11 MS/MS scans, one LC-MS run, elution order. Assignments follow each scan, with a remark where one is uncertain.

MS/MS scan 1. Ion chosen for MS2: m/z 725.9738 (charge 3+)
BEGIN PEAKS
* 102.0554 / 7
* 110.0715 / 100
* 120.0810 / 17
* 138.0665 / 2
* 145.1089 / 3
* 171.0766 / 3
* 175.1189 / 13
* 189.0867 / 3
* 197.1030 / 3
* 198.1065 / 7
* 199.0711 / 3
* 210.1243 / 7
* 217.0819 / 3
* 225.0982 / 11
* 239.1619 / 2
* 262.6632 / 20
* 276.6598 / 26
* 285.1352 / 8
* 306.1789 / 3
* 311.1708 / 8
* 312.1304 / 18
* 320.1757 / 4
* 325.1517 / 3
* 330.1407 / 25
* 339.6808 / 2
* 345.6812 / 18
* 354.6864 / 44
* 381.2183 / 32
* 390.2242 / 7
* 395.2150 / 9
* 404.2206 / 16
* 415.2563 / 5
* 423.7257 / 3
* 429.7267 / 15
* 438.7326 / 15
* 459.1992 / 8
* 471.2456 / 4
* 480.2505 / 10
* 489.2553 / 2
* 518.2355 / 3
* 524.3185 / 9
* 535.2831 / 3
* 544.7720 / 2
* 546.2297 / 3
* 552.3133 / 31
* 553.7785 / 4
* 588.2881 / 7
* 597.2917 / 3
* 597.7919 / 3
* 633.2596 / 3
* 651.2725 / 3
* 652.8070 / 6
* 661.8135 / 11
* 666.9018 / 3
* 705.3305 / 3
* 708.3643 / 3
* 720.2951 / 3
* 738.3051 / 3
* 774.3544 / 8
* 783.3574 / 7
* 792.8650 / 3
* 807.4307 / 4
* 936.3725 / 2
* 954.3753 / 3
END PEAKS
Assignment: (itraq4)-RGGHS(ph)SVSTESESSSFHSS, favoured, 70% / (itraq4)-RGGHSS(ph)VSTESESSSFHSS, outside chance, 30%
Measured neutral mass: 2174.900 Da
Peak annotations for the leading candidate:
Imm-H	110.0715
b(6)-98^2	354.6864
b(4)	552.3133
b(4)^2	276.6598
y(3)	330.1407
y(3)-18	312.1304
Imm-F	120.0810
b(7)-98^2	404.2206
HS internal	225.0982
a(4)	524.3185
b(5)-98^2	311.1708
y(4)-18	459.1992
FH internal	285.1352
Imm-E	102.0554
b(3)	415.2563
b(7)-98	807.4307
parent-17^3	720.2951
b(6)-98	708.3643
tag ion	145.1089
y(5)-18	546.2297
y(7)	738.3051
ES internal	217.0819
ES-18 internal	199.0711
ST internal	189.0867
b(4)-17	535.2831
y(6)-18	633.2596
y(6)	651.2725
ST-18 internal	171.0766
HS-28 internal	197.1030
y(9)	954.3753
y(9)-18	936.3725

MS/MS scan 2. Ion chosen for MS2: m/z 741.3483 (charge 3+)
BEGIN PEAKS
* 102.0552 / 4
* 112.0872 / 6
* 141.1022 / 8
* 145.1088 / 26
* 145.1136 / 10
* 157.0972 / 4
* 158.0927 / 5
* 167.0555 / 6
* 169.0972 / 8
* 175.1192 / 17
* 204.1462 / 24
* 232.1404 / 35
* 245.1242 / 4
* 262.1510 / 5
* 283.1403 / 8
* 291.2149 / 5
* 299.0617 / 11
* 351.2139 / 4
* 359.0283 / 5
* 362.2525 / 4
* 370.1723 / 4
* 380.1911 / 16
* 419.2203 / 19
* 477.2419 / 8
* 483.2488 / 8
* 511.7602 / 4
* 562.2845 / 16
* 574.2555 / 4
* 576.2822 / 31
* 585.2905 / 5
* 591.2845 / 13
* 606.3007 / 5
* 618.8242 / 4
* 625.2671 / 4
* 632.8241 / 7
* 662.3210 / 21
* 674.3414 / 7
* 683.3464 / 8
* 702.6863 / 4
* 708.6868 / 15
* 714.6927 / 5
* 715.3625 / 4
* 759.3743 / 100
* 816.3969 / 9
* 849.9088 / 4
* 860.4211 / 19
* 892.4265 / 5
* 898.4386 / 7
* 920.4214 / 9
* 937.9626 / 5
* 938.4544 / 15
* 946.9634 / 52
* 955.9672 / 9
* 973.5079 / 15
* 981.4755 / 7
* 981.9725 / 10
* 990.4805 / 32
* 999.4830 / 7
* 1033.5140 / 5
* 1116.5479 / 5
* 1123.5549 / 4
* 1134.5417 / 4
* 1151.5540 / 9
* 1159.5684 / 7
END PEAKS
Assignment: (itraq4)-SPPREGS(ph)QGELTPANSQSR, secure, 98%
Precursor mass error: -0.7 ppm | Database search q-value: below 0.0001 | Measured neutral mass: 2221.023 Da | Stretches of unproven order: P2-Q8, G9-E10, S16-Q17
Peak annotations:
y(7)	759.3743
y(18)-98^2	946.9634
b(1)	232.1404
b(10)-98^2	576.2822
tag ion	145.1088
a(1)	204.1462
y(6)	662.3210
b(7)-98^2	419.2203
y(8)	860.4211
y(1)	175.1192
y(7)^2	380.1911
parent-98^3	708.6868
y(9)	973.5079
y(5)	591.2845
b(10)-98	1151.5540
PA-28 internal	141.1022
b(12)-98^2	683.3464
b(8)-98^2	483.2488
PA internal	169.0972
PAN internal	283.1403
y(4)	477.2419
b(11)-98^2	632.8241
y(11)	1159.5684
y(17)-98^2	898.4386
Imm-R-17	112.0872
y(1)-17	158.0927
y(2)	262.1510
y(5)-17	574.2555
b(9)-98^2	511.7602
y(16)-98^2	849.9088
PPR internal	351.2139
Imm-E	102.0552
b(10)^2	625.2671
PANS internal	370.1723
y(2)-17	245.1242

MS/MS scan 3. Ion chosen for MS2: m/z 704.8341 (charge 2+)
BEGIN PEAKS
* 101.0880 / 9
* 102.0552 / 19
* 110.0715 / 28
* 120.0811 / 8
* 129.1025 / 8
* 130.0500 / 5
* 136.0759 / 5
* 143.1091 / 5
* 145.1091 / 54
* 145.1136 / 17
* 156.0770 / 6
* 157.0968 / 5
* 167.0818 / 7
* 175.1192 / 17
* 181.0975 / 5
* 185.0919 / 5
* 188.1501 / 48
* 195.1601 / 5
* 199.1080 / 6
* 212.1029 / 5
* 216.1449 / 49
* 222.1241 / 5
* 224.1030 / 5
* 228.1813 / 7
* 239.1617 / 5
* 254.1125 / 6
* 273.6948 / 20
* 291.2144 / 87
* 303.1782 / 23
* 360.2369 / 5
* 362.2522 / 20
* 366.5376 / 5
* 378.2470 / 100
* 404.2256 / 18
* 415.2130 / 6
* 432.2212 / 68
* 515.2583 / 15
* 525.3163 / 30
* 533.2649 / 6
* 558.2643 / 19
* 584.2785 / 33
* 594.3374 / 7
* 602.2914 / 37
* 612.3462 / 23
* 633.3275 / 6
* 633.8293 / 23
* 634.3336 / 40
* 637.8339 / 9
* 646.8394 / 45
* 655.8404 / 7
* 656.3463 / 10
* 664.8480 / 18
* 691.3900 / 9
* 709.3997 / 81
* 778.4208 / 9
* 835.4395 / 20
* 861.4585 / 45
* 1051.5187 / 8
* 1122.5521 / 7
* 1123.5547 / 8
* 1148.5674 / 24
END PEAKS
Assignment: (itraq4)-ASETS(ph)PSFSK(itraq4), secure, 98%
Precursor mass error: +0.7 ppm | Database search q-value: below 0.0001 | Measured neutral mass: 1407.654 Da | Stretches of unproven order: none
Peak annotations:
y(2)	378.2470
y(1)	291.2144
y(5)	709.3997
b(3)	432.2212
tag ion	145.1091
b(1)	216.1449
a(1)	188.1501
b(5)-98	602.2914
y(3)	525.3163
b(2)	303.1782
y(4)	612.3462
Imm-E	102.0552
a(3)	404.2256
b(4)-18	515.2583
parent-98^2 M+1	656.3463
y(5)-18	691.3900
y(6)-98	778.4208
Imm-F	120.0811
PS-18 internal	167.0818
parent-98^2	655.8404
y(4)-18	594.3374
b(4)	533.2649
PS-28 internal	157.0968
y(2)-18	360.2369
PS internal	185.0919

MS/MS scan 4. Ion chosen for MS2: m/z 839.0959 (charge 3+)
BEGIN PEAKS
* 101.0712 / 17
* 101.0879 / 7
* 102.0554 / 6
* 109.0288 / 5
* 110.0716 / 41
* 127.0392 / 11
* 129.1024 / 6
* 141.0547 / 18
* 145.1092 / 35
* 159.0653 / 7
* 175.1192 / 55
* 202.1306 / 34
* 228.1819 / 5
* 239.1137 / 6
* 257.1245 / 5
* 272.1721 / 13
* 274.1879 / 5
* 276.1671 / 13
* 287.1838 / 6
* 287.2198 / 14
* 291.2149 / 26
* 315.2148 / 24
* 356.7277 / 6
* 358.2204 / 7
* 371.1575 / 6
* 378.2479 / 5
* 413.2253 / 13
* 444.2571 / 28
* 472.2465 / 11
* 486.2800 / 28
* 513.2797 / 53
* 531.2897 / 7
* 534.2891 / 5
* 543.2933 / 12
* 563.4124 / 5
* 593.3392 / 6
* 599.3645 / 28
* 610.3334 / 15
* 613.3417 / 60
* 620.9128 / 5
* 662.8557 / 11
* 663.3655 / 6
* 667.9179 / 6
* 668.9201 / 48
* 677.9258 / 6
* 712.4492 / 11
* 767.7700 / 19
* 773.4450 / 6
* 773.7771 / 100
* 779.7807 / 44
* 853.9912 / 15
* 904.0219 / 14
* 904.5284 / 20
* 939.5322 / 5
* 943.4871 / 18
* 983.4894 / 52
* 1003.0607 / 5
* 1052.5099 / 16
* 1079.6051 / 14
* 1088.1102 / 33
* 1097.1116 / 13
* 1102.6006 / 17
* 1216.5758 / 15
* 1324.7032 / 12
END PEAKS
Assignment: (itraq4)-GLES(ph)PLK(itraq4)K(itraq4)S(ph)PSADSIHTR, probable, 95%
Precursor mass error: +1.9 ppm | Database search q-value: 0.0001 | Measured neutral mass: 2514.266 Da | Stretches of unproven order: S4-S9, P10-D13, S14-I15
Peak annotations:
y(5)	613.3417
y(1)	175.1192
b(4)-98	513.2797
y(9)	983.4894
Imm-H	110.0716
tag ion	145.1092
b(1)	202.1306
b(3)	444.2571
b(2)	315.2148
y(14)-98^2 M+1	904.5284
y(10)-98	1052.5099
b(5)-98	610.3334
y(14)-98^2	904.0219
a(2)	287.2198
y(2)	276.1671
y(3)	413.2253
y(11)-98	1324.7032
y(11)-98^2	662.8557
Imm-E	102.0554
PSAD internal	371.1575
Likely also present: (itraq4)-AAAQLLQSQAQQSGAQQTK(itraq4)K(itraq4), charge 3, m/z 839.80; its peaks: b(2) 287.1838, y(1) 291.2149, b(3) 358.2204, b(4) 486.2800, y(2) 563.4124, b(5) 599.3645, b(6) 712.4492

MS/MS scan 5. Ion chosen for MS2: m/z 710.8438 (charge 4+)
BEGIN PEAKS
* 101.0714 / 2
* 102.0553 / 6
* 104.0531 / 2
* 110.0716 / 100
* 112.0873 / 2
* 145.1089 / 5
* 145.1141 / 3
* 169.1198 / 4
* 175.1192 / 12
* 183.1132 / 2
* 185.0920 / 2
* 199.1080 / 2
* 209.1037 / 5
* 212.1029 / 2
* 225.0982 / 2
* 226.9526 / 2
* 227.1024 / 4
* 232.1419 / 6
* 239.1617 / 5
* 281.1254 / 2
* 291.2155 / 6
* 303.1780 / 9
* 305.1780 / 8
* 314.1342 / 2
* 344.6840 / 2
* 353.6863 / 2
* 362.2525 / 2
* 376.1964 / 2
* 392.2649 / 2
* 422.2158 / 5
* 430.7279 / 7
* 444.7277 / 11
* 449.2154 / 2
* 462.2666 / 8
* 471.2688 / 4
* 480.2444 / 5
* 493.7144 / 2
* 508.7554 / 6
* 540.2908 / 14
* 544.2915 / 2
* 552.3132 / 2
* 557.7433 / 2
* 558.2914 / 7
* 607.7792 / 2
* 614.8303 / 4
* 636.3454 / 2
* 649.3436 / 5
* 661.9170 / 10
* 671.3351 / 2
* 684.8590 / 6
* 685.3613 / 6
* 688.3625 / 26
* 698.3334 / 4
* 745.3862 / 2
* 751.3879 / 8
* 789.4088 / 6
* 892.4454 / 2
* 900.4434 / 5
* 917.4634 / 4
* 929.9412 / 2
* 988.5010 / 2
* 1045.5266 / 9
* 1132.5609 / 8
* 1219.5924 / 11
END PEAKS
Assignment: (itraq4)-SAPAS(ph)PNHAGVLSAHSSGAQTPESLSR, secure, 99%
Precursor mass error: +3.1 ppm | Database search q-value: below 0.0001 | Measured neutral mass: 2839.346 Da | Stretches of unproven order: P3-A4, S5-H8, V11-H15, P22-E23, S24-S26
Peak annotations:
Imm-H	110.0716
y(6)	688.3625
b(5)-98	540.2908
y(1)	175.1192
y(12)	1219.5924
b(8)-98^2	444.7277
y(10)	1045.5266
b(2)	303.1780
b(7)-98	751.3879
y(4)	462.2666
y(11)	1132.5609
b(11)-98^2	558.2914
b(1)	232.1419
y(7)	789.4088
b(10)-98^2	508.7554
Imm-E	102.0553
tag ion	145.1089
y(8)-17	900.4434
HA internal	209.1037
b(9)-98^2	480.2444
y(8)	917.4634
PE internal	227.1024
b(12)-98^2	614.8303
b(4)	471.2688
b(13)-18^2	698.3334
y(6)-17	671.3351
b(8)^2	493.7144
TP internal	199.1080
Imm-Q	101.0714
PES internal	314.1342
b(10)^2	557.7433
y(6)^2	344.6840
y(9)	988.5010
Imm-R-17	112.0873
HS internal	225.0982
PN internal	212.1029
y(18)^2	892.4454

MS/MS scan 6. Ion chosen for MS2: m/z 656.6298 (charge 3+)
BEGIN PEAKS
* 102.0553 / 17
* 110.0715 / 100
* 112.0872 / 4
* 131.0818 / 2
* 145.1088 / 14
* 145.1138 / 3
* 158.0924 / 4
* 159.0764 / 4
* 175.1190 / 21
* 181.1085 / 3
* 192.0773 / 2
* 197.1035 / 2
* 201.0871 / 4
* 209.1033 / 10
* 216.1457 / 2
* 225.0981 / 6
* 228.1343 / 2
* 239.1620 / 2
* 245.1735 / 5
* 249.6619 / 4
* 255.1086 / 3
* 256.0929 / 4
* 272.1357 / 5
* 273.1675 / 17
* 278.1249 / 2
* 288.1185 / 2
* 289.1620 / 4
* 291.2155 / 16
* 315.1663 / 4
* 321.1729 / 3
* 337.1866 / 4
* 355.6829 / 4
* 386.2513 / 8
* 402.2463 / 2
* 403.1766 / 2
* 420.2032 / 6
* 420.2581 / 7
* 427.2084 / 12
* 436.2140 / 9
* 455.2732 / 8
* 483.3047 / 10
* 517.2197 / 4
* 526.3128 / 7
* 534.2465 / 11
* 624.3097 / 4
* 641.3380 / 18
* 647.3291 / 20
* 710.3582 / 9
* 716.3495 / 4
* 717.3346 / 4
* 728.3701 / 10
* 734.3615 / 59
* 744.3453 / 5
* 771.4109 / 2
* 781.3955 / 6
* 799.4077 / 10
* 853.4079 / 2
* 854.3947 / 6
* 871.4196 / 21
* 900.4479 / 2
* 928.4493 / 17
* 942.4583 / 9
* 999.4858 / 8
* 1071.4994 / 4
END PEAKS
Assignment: (itraq4)-QLS(ph)ADSAEAHSLNMNR, secure, 99%
Precursor mass error: -0.7 ppm | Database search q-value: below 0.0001 | Measured neutral mass: 1966.868 Da | Stretches of unproven order: S3-A7
Peak annotations:
Imm-H	110.0715
y(6)	734.3615
y(7)	871.4196
y(1)	175.1190
y(5)	647.3291
b(5)-98	641.3380
b(8)-98	928.4493
b(1)	273.1675
Imm-E	102.0553
tag ion	145.1088
y(7)-18^2	427.2084
y(4)	534.2465
AH internal	209.1033
b(6)-98	728.3701
b(7)-98	799.4077
y(8)	942.4583
y(7)^2	436.2140
b(9)-98	999.4858
b(3)-98	455.2732
b(2)	386.2513
b(4)-98	526.3128
HS internal	225.0981
y(3)	420.2032
y(7)-17	854.3947
a(1)	245.1735
y(2)-17	272.1357
y(9)	1071.4994
y(4)-17	517.2197
y(1)-17	158.0924
Imm-R-17	112.0872
AE internal	201.0871
y(6)-18	716.3495
y(2)	289.1620
y(6)-17	717.3346
SA internal	159.0764
SLN internal	315.1663
AH-28 internal	181.1085
SA-28 internal	131.0818
LN internal	228.1343
y(3)-17	403.1766
HS-28 internal	197.1035
y(7)-18	853.4079
SAE internal	288.1185

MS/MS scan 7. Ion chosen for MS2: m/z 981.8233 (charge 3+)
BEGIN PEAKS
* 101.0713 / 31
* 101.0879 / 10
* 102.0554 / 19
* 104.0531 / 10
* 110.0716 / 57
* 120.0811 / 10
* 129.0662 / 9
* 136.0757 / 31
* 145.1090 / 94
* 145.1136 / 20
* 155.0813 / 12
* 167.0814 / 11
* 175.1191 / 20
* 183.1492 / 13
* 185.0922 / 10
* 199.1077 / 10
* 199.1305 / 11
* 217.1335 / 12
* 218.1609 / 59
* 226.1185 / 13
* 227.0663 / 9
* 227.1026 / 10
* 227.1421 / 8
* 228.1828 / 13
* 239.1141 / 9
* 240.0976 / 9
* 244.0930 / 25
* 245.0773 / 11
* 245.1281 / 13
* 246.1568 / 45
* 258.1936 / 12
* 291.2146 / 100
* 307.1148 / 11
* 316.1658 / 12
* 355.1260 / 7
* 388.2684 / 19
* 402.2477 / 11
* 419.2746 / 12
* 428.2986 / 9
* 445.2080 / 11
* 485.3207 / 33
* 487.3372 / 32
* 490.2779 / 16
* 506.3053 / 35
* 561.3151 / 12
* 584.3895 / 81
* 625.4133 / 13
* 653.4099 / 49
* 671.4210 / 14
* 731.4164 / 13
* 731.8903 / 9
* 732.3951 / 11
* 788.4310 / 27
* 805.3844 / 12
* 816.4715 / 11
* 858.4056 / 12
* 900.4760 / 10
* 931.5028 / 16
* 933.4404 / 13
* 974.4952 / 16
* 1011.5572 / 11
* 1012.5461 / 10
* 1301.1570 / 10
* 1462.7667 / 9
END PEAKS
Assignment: (itraq4)-TPFAEDQLHTVPERS(ph)PENSPPVK(itraq4), probable, 95%
Precursor mass error: +2.1 ppm | Measured neutral mass: 2942.448 Da | Stretches of unproven order: P2-F3, E5-D6, L8-S15, P16-N18, P21-V22
Peak annotations:
y(1)	291.2146
tag ion	145.1090
y(4)	584.3895
a(1)	218.1609
Imm-H	110.0716
y(5)-18	653.4099
b(1)	246.1568
y(3)	487.3372
Imm-Q	101.0713
DQ internal	244.0930
Imm-E	102.0554
b(3)	490.2779
y(5)	671.4210
b(7)	933.4404
PF internal	245.1281
PF-28 internal	217.1335
b(6)	805.3844
PFA internal	316.1658
b(4)	561.3151
SP-18 internal	167.0814
y(8)	1011.5572
PFAE internal	445.2080
ED internal	245.0773
y(15)-98^2	900.4760
PE internal	227.1026
PE-28 internal	199.1077
Imm-F	120.0811
SP internal	185.0922
ED-18 internal	227.0663
HT internal	239.1141

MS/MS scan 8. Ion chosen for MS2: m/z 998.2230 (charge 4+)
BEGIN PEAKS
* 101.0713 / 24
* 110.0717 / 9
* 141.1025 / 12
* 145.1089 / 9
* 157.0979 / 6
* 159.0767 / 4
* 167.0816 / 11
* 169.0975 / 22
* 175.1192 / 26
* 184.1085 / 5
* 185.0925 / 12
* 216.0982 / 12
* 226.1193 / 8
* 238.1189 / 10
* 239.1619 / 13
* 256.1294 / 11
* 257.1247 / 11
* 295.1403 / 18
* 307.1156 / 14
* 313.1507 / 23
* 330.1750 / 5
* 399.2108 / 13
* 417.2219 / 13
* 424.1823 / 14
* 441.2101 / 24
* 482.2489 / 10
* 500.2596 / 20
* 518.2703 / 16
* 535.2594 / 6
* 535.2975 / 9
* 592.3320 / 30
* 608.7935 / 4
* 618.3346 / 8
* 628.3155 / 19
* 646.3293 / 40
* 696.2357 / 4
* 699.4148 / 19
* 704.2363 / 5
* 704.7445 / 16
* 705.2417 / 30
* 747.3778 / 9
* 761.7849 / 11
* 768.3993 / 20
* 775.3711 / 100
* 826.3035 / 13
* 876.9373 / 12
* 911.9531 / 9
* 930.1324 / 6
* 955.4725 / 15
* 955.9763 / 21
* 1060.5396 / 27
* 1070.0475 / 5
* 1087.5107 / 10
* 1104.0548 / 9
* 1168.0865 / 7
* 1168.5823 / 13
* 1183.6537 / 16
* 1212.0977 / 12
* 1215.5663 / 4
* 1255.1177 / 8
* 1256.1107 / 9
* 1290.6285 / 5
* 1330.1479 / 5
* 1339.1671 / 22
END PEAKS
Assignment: (itraq4)-ANSTQEPSQQPASSGASPLSASEGPES(ph)PGSSRPSVAGLR, probable, 90%
Precursor mass error: +2.7 ppm | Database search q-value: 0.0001 | Measured neutral mass: 3988.863 Da | Stretches of unproven order: A1-S3, P7-Q9, P11-S27, P28-R32, P33-L38
Peak annotations:
b(6)	775.3711
b(5)	646.3293
y(12)^2	592.3320
y(22)-98^2	1060.5396
y(1)	175.1192
Imm-Q	101.0713
PSQQ internal	441.2101
PSQ internal	313.1507
PA internal	169.0975
y(29)-98^2	1339.1671
y(20)-98^2 M+1	955.9763
b(4)-18	500.2596
y(16)-98^2	768.3993
b(5)-18	628.3155
y(7)	699.4148
PSQ-18 internal	295.1403
b(4)	518.2703
y(12)	1183.6537
y(20)-98^2	955.4725
b(3)	417.2219
y(25)-98^2 M+1	1168.5823
b(3)-18	399.2108
PA-28 internal	141.1025
SQ internal	216.0982
PS internal	185.0925
PS-18 internal	167.0816
QQ internal	257.1247
PAS internal	256.1294
b(9)	1087.5107
PAS-18 internal	238.1189
y(23)-98^2	1104.0548
y(19)-98^2	911.9531
tag ion	145.1089
a(6)	747.3778
y(27)-98^2	1255.1177
a(5)	618.3346
QP internal	226.1193
y(25)-98^2	1168.0865
PS-28 internal	157.0979
y(28)-98^2	1290.6285
b(10)	1215.5663
AS internal	159.0767

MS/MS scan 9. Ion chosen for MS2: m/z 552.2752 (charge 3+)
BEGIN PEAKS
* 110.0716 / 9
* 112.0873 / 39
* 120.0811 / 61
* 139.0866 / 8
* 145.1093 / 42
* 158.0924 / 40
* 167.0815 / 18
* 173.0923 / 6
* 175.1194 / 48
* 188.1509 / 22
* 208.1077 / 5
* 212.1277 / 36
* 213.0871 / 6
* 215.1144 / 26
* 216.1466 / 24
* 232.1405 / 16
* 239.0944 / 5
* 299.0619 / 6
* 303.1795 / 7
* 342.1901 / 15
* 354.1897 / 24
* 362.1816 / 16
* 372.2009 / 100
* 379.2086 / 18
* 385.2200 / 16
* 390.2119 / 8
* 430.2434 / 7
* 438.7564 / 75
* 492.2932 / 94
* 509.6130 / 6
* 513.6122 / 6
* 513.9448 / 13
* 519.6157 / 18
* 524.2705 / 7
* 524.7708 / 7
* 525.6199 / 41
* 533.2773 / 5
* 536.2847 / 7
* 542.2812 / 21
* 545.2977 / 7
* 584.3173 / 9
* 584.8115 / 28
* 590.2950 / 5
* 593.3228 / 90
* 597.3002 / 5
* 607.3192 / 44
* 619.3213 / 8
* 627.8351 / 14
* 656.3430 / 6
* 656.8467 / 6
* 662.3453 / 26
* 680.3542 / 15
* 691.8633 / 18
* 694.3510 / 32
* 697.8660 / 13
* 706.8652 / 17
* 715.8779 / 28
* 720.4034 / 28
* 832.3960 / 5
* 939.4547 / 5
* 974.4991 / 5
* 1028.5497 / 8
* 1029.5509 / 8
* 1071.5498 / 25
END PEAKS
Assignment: (itraq4)-ASS(ph)PPDRIDIFGR, secure, 99%
Precursor mass error: +2.4 ppm | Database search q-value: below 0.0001 | Measured neutral mass: 1653.804 Da | Stretches of unproven order: P4-D6
Peak annotations:
b(3)-98	372.2009
y(4)	492.2932
y(10)^2	593.3228
y(7)^2	438.7564
Imm-F	120.0811
y(1)	175.1194
y(5)	607.3192
tag ion	145.1093
y(1)-17	158.0924
Imm-R-17	112.0873
PPDRID internal	694.3510
y(10)-17^2	584.8115
y(6)	720.4034
y(2)-17	215.1144
y(9)-17	1071.5498
b(1)	216.1466
a(1)	188.1509
y(3)	379.2086
parent-98^3	519.6157
b(12)-98^2	691.8633
y(2)	232.1405
y(3)-17	362.1816
DRI internal	385.2200
y(11)-98^2	627.8351
y(10)-18^2	584.3173
b(2)	303.1795
y(7)-17^2	430.2434
y(9)-17^2	536.2847
PD internal	213.0871
y(8)-17	974.4991
b(9)-98^2	533.2773
PDRID internal	597.3002
y(5)-17	590.2950

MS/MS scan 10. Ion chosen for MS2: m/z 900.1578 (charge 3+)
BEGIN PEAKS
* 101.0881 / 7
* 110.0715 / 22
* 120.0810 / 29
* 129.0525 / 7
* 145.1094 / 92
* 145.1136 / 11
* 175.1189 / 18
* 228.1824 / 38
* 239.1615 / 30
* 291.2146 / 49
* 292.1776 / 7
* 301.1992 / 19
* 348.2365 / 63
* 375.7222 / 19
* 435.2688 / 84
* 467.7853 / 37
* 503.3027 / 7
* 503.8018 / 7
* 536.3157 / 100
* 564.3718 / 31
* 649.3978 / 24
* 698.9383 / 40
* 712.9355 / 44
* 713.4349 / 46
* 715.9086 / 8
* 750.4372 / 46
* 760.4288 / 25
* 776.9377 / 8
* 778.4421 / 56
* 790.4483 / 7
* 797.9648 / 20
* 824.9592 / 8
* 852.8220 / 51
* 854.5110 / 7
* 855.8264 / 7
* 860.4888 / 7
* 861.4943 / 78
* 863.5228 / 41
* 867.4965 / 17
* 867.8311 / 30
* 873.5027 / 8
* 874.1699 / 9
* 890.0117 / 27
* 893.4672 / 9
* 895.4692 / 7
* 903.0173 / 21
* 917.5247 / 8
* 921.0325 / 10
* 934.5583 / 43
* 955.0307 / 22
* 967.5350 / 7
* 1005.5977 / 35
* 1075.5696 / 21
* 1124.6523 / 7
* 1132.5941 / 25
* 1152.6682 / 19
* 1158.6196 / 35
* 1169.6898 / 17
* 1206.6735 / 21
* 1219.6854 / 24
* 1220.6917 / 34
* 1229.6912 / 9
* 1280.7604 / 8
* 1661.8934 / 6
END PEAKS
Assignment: (itraq4)-FK(itraq4)GEIAAFK(itraq4)TS(ph)LDEITSGK(itraq4), probable, 95% / (itraq4)-FK(itraq4)GEIAAFK(itraq4)T(ph)SLDEITSGK(itraq4), outside chance, 5%
Precursor mass error: +1.4 ppm | Measured neutral mass: 2697.452 Da | Stretches of unproven order: G3-E4, T10-L12
Peak annotations for the leading candidate:
y(4)	536.3157
tag ion	145.1094
y(3)	435.2688
y(2)	348.2365
y(6)	778.4421
y(1)	291.2146
b(4)	750.4372
b(9)^2 M+1	713.4349
b(9)^2	712.9355
b(6)	934.5583
b(5)	863.5228
b(6)^2	467.7853
b(7)	1005.5977
b(2)	564.3718
parent-98^3 M+1	867.8311
Imm-F	120.0810
y(6)-18	760.4288
b(16)^2	1132.5941
y(5)	649.3978
y(9)-98	1075.5696
b(11)-98^2	797.9648
b(4)^2	375.7222
b(8)	1152.6682
parent-98^3	867.4965
y(7)	893.4672
b(6)-17	917.5247
b(12)-98^2	854.5110
b(7)^2	503.3027
b(7)^2 M+1	503.8018
b(1)	292.1776

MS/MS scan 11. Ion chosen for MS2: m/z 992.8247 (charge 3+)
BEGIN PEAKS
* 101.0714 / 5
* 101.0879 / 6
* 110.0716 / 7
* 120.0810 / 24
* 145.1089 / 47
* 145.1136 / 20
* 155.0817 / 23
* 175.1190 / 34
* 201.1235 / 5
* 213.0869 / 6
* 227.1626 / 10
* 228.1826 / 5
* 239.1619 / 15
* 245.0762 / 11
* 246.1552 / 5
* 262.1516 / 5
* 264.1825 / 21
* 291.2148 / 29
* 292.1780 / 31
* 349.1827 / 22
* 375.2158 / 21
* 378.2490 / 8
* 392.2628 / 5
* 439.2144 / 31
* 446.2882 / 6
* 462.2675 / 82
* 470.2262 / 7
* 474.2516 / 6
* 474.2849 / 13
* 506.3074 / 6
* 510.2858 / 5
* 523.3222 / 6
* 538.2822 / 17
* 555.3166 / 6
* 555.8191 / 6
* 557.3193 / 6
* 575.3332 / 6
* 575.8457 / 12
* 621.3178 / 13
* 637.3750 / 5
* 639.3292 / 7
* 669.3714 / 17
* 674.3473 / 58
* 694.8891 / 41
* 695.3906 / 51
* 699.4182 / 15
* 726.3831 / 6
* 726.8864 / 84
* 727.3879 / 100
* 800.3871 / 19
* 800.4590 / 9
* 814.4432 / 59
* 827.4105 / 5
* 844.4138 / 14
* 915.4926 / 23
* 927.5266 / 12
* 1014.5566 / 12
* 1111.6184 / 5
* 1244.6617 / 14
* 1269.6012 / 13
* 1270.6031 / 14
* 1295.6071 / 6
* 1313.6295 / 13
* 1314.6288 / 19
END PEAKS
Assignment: (itraq4)-FM(ox)VTPTK(itraq4)IDDIPGLSDTS(ph)PDLSSR, probable, 90% / (itraq4)-FM(ox)VTPTK(itraq4)IDDIPGLSDT(ph)SPDLSSR, outside chance, 10%
Precursor mass error: +2.7 ppm | Measured neutral mass: 2975.452 Da | Stretches of unproven order: P5-K7, I8-D9, I11-S18, P19-D20
Peak annotations for the leading candidate:
b(10)^2 M+1	727.3879
b(10)^2	726.8864
y(4)	462.2675
PTK(itraq4)IDD internal	814.4432
y(6)	674.3473
tag ion	145.1089
y(1)	175.1190
b(2)	439.2144
b(1)	292.1780
Imm-F	120.0810
PG internal	155.0817
y(3)	349.1827
b(2)-64	375.2158
a(1)	264.1825
y(13)-98 M+1	1314.6288
b(3)	538.2822
b(9)^2	669.3714
PTK(itraq4)ID internal	699.4182
y(8)-98	844.4138
b(4)-18	621.3178
b(3)-64	474.2849
y(13)-98	1313.6295
PGLSD internal	470.2262
b(4)	639.3292
b(7)^2 M+1	555.8191
PD internal	213.0869
b(4)-64	575.3332
b(7)^2	555.3166
y(2)	262.1516
a(3)	510.2858
VT internal	201.1235

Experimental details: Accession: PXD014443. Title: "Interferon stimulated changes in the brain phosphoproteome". Source species: Mus musculus. Conditions of this sample: material: primary astrocytes; extract: singly phosphorylated peptides; fraction: 2. The digesting enzyme was trypsin. The peptides were measured on Q Exactive.